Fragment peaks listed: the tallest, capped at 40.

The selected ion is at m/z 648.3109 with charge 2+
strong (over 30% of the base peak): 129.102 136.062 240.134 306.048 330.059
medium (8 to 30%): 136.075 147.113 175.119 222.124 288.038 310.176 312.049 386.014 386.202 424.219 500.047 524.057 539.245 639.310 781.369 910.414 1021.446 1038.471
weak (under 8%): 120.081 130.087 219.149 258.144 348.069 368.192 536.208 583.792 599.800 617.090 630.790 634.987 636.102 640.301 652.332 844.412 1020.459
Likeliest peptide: EKQEEIDNYK
Conf.: high
Modifications: none | Intensity explained: 44% | Bond coverage: 9 of 9 | Organism: Homo sapiens | Order not shown by the fragments: none
Fragment assignments:
129.102	y1-H2O
130.087	y1-NH3
136.075	Imm-Y
147.113	y1
240.134	b2-H2O
258.144	b2
310.176	y2
368.192	b3-H2O
386.202	b3
424.219	y3
539.245	y4
583.792	y9^2+
639.310	parent-H2O^2+
652.332	y5
781.369	y6
910.414	y7
1020.459	y8-H2O
1021.446	y8-NH3
1038.471	y8

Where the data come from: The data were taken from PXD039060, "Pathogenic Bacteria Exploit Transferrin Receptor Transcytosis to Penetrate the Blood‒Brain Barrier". The sample was taken from Homo sapiens. Experimental condition: strain: HBMEC (human brain microvascular endothelial cells). The protein sample was treated with trypsin for digestion. Measured on Q Exactive HF (HCD).